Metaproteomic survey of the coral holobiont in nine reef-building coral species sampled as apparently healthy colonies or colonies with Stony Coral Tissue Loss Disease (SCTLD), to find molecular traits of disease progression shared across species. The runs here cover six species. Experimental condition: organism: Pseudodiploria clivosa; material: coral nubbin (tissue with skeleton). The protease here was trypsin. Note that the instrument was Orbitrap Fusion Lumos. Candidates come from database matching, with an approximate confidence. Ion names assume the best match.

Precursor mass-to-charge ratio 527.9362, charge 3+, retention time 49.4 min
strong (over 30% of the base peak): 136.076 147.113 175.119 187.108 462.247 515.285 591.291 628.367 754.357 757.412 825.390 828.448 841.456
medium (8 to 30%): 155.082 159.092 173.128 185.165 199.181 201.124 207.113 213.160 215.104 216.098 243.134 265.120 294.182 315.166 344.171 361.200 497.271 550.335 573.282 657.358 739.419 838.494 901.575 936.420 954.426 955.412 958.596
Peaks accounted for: no assignments
Best match: unknown
Measured neutral mass: 1580.787 Da